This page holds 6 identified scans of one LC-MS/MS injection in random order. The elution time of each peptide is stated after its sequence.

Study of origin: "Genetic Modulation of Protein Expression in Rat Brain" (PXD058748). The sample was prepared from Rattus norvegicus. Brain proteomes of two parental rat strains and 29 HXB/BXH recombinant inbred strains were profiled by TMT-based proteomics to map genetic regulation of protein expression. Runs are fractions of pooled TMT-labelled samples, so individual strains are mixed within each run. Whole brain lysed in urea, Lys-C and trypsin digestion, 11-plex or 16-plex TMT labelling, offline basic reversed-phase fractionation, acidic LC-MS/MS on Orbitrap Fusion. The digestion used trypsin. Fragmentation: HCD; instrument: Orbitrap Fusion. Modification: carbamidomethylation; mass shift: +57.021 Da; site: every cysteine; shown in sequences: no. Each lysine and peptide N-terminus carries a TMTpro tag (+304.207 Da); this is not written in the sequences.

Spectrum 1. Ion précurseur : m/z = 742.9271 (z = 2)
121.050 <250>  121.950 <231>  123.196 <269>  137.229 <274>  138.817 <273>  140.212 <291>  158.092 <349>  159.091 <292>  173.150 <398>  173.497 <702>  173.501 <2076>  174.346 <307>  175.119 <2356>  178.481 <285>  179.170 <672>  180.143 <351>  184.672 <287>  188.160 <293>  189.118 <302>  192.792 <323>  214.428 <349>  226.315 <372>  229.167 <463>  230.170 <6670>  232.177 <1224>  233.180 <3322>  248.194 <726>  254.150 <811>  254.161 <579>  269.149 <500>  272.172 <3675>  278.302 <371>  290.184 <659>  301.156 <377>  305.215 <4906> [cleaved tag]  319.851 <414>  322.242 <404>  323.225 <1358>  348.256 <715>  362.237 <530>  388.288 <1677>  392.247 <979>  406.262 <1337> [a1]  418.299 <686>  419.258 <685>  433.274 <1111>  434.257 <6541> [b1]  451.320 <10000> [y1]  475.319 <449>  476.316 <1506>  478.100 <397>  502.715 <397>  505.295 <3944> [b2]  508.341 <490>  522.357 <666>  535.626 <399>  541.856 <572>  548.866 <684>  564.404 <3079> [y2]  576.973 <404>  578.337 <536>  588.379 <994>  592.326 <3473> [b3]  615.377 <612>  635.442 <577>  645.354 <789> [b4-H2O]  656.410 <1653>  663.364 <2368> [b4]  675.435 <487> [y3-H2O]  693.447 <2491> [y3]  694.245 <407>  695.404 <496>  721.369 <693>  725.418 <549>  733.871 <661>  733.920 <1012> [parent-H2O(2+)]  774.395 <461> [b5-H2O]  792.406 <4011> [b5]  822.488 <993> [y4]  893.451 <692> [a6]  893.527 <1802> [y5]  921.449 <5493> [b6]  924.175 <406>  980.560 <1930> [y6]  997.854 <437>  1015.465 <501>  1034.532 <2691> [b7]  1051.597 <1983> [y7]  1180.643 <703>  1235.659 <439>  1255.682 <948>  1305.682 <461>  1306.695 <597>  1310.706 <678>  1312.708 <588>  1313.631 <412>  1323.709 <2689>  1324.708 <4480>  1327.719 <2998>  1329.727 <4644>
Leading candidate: EASAEELK (almost certain, 99%)
Retention time: 32.1 min

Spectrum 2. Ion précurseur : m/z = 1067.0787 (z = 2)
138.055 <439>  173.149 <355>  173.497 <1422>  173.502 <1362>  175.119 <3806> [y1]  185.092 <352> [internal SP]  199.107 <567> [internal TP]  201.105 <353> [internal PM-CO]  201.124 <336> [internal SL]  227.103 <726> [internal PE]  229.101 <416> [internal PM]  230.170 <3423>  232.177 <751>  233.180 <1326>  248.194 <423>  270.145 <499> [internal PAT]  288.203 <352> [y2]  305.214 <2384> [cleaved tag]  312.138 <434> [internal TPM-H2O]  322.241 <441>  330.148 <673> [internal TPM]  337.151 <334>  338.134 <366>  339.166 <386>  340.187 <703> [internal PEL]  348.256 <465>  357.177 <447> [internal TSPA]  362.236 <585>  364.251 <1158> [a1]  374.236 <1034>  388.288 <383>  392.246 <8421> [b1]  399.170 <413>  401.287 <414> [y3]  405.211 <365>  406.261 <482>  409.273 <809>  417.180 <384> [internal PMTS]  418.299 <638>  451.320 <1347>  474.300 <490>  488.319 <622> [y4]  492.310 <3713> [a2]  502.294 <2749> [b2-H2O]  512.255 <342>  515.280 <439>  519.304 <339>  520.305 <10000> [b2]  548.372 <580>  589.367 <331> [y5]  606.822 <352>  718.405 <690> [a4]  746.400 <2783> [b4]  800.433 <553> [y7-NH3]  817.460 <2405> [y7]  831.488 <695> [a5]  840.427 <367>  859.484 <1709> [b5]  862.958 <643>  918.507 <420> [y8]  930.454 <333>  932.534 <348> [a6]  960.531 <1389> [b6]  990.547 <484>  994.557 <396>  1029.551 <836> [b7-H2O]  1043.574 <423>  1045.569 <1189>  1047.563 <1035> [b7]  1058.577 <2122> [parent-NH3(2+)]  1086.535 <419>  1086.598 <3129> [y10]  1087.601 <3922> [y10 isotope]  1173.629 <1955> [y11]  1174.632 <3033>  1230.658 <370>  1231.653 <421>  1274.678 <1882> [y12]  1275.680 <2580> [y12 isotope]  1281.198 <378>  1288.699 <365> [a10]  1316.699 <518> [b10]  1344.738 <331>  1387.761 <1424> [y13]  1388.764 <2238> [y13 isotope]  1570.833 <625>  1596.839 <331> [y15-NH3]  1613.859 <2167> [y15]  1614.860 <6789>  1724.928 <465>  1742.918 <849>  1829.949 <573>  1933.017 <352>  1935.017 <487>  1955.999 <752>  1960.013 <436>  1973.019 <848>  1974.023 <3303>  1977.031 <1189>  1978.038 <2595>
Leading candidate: SQPELTSPATPMTSLLR (almost certain, 99%)
Retention time: 83.5 min

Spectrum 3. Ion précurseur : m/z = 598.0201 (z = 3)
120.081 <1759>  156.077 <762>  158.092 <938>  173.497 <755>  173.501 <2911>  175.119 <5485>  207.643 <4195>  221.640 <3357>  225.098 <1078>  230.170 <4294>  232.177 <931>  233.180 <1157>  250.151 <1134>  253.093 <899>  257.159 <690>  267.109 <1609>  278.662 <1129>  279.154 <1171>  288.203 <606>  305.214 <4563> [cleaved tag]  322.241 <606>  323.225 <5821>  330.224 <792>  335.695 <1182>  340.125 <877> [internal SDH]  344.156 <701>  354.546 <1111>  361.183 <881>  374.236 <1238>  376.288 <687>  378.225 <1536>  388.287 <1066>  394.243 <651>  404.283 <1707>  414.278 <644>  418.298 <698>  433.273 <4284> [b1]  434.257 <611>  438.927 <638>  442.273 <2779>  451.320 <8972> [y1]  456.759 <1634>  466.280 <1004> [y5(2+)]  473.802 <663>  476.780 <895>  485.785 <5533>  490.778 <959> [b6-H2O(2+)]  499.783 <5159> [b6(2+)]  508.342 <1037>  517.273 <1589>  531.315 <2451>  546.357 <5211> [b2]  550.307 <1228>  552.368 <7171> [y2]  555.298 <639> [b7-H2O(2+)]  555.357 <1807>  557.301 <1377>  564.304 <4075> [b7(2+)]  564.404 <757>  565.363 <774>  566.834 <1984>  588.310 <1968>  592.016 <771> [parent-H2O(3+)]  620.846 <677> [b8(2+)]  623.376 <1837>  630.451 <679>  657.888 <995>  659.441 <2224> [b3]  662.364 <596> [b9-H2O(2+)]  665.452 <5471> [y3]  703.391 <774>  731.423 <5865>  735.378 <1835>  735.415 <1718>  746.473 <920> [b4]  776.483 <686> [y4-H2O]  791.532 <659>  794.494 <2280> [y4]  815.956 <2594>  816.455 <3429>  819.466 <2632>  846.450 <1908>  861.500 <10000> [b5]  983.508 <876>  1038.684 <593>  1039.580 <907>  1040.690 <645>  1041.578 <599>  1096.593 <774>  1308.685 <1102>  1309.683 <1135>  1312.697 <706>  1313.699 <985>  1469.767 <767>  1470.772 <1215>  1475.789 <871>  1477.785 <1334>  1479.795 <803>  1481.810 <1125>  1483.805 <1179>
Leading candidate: QLLSDHELTK (almost certain, 99%)
Retention time: 49.5 min

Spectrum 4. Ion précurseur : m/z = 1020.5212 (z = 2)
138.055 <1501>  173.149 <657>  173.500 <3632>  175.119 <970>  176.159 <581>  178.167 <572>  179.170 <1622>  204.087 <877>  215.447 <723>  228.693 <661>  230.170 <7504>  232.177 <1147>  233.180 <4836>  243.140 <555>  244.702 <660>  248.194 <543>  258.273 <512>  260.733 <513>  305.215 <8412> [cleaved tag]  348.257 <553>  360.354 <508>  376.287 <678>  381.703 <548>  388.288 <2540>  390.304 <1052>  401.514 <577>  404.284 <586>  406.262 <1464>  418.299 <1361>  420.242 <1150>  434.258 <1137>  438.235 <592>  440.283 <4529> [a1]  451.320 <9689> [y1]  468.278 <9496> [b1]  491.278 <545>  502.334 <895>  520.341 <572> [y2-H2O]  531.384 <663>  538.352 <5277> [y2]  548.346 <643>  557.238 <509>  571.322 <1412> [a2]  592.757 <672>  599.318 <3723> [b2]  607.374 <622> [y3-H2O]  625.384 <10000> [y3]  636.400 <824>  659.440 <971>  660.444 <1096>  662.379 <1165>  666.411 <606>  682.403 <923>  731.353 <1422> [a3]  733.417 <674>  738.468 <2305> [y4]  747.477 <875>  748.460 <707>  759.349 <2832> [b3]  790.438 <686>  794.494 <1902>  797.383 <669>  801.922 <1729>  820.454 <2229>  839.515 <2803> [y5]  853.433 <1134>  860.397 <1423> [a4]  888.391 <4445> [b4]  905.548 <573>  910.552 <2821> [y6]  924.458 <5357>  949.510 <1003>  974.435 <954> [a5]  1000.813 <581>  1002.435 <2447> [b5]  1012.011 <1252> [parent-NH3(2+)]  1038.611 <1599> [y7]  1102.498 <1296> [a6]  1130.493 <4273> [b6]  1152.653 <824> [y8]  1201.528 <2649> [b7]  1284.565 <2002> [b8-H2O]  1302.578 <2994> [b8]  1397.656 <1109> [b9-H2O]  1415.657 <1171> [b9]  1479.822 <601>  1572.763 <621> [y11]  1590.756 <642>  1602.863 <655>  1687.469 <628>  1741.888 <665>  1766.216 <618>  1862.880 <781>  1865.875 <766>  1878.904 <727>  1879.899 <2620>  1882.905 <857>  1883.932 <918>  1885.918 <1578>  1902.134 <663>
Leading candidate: YMCENQATISSK (almost certain, 99%)
Retention time: 41.9 min

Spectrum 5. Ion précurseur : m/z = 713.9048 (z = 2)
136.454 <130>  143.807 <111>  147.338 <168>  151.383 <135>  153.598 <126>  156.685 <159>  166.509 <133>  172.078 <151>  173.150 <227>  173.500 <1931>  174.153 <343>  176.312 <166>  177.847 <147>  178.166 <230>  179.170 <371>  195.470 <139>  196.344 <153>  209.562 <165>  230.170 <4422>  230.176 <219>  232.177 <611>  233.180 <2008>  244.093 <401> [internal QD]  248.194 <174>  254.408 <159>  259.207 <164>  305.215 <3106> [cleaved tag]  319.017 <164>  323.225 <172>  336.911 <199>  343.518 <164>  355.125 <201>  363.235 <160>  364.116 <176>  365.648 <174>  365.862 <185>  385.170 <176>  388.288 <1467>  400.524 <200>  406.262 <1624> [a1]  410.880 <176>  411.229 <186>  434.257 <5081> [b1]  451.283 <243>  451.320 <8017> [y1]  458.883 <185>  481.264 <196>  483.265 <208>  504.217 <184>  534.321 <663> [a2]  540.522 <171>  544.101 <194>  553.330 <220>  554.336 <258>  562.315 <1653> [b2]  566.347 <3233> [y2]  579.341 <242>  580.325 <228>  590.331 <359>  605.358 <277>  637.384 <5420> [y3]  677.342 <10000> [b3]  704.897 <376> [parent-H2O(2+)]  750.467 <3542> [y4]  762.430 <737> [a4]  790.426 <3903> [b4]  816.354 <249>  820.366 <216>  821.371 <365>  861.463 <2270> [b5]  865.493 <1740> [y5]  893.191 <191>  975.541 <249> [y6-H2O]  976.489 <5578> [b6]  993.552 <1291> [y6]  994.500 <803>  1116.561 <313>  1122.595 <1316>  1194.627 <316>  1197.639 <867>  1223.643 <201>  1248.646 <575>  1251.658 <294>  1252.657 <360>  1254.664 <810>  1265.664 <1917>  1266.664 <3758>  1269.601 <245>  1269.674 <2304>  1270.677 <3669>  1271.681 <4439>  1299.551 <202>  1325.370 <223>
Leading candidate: EQDIADK (almost certain, 99%)
Retention time: 25.9 min

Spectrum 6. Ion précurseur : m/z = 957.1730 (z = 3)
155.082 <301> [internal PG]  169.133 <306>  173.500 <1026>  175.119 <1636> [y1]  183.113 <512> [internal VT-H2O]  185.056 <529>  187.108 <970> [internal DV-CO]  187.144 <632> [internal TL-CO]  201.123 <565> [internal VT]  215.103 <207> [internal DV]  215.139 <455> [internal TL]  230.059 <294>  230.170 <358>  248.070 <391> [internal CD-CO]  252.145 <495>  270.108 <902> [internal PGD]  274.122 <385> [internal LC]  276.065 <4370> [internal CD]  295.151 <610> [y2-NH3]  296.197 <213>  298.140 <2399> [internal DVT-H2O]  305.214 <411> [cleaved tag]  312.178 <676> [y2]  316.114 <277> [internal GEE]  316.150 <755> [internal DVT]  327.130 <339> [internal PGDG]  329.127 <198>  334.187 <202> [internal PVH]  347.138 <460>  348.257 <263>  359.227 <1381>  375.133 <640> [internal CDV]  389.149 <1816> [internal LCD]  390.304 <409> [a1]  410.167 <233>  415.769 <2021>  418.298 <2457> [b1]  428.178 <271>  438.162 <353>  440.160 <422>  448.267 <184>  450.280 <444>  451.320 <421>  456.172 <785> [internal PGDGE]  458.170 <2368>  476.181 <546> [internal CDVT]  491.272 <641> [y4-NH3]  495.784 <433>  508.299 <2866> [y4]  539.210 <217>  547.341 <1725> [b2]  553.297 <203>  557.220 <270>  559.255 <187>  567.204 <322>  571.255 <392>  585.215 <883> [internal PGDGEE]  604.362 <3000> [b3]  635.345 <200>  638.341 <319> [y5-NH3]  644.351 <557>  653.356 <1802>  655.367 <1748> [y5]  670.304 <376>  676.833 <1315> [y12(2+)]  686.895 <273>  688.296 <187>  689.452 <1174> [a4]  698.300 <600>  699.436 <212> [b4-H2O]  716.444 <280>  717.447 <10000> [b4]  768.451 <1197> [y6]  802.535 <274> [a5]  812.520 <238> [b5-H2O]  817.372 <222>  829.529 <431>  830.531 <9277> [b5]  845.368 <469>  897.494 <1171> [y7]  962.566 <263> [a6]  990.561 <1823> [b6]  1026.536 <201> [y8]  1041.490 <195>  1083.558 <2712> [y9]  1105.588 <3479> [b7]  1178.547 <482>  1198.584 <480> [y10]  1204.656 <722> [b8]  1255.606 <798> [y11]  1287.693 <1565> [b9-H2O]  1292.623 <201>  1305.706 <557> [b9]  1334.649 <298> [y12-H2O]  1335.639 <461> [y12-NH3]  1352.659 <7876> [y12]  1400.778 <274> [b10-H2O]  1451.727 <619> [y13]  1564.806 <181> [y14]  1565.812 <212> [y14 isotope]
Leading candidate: IEGLLCDVTLVPGDGEEIFPVHR (almost certain, 99%)
Retention time: 96.9 min